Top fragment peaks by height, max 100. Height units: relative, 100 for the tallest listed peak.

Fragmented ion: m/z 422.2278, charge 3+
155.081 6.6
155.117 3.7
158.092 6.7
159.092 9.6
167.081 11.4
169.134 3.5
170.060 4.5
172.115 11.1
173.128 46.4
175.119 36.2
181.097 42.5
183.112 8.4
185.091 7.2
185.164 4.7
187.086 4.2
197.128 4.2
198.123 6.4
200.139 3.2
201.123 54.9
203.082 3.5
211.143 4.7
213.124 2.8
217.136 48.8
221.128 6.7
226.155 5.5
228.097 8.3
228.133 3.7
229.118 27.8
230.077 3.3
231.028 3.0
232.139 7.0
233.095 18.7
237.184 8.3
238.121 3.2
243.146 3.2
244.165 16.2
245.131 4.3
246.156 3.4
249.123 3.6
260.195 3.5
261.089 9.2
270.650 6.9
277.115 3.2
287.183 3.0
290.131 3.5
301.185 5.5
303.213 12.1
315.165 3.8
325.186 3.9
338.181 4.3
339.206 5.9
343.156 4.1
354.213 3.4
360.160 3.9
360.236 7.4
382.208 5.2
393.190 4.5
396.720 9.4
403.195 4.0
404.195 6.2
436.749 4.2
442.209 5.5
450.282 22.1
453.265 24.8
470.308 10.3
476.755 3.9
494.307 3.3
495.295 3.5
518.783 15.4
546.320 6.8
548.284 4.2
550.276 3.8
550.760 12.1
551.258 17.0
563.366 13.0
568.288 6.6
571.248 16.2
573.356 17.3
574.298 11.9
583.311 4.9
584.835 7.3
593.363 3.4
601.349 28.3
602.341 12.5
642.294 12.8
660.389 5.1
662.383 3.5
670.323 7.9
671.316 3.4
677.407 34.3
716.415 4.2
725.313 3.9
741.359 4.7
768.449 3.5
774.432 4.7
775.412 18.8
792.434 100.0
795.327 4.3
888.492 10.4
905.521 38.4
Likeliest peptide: VEMIDNLFKR
Assignment confidence: high, 99%
Modified residues: none
Calculated mass: 1263.6645 Da
Precursor mass error: -2.3 ppm
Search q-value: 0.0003
Precursor neutral mass: 1263.662 Da
Explained peaks: y1 at 175.119, y2 at 303.213, y3 at 450.282, y4 at 563.366, y5 at 677.407, y5++ at 339.206, y6 at 792.434, y6++ at 396.720, y7 at 905.521, y7++ at 453.265, y8++ at 518.783, y9++ at 583.311, b2 at 229.118, b3 at 360.160, y1-NH3 at 158.092, y5-NH3 at 660.389, y6-H2O at 774.432, y6-NH3 at 775.412, y7-NH3 at 888.492, y9-H2O++ at 574.298, a2 at 201.123, internal NL-CO at 200.139, internal MI-CO at 217.136, internal NL at 228.133, internal DN at 230.077, internal EM-CO at 233.095, internal MI at 245.131, internal EM at 261.089

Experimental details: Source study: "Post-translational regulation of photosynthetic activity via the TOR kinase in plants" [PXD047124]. The origin of the sample is Nicotiana benthamiana. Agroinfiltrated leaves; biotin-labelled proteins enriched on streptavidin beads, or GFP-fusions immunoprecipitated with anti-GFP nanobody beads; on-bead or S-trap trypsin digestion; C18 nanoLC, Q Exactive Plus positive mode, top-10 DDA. Conditions of this sample: material: leaf; treatment: vehicle (DMSO). Proteolytic enzyme: trypsin. Fragmented using HCD.